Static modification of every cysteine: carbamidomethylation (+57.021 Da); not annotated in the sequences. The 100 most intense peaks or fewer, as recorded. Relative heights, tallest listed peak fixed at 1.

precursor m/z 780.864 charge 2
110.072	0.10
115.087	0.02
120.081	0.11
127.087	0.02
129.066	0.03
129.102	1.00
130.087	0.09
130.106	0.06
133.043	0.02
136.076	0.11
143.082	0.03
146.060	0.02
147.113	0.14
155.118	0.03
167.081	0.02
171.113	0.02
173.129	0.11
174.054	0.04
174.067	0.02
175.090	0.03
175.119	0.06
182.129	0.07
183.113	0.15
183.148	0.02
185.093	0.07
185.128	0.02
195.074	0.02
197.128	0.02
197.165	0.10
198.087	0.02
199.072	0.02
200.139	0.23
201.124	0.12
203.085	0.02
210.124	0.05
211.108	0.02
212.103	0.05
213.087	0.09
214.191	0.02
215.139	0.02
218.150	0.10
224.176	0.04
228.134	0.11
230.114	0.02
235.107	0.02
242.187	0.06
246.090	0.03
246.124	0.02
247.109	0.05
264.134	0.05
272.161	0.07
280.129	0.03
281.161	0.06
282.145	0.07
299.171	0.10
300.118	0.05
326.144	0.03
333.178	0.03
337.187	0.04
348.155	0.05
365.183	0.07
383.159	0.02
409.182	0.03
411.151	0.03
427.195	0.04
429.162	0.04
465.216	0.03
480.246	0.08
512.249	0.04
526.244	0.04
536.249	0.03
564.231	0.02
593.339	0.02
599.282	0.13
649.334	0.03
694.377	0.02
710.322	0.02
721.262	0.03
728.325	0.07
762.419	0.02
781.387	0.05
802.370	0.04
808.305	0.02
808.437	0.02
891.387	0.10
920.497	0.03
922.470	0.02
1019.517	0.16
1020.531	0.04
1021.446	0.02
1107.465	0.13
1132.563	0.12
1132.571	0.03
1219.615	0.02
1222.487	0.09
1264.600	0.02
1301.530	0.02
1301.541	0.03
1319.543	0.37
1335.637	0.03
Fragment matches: 120.081 [Imm-F], 129.102 [y1-H2O], 130.087 [y1-NH3], 130.106 [y1-H2O iso1], 136.076 [Imm-Y], 147.113 [y1], 214.191 [a2], 224.176 [b2-H2O], 242.187 [b2], 300.118 [PDS internal], 348.155 [y2-NH3], 365.183 [y2], 429.162 [PDSE internal], 512.249 [y3], 599.282 [y4], 728.325 [y5], 891.387 [y6], 1107.465 [y8], 1222.487 [y9], 1301.530 [y10-H2O], 1319.543 [y10]
Best hit: KIPDSEYESFW(diox)K (confidence 0.90)
Monoisotopic mass: 1559.7144 Da; Share of listed intensity explained: 44%; Bonds covered: 9 of 11; Residues the ladder does not order: K1-I2, S5-E6

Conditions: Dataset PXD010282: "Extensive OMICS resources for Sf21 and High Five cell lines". Species in the dataset: Spodoptera frugiperda and Trichoplusia ni. Sample conditions: strain: Sf21; material: cells; extract: tryptic peptides, high pH reversed-phase prefractionated; method: MaxQuant Andromeda peak list, HCD FTMS. Peptides were produced with trypsin as the protease. Note that fragments of known charge are reported as if singly charged.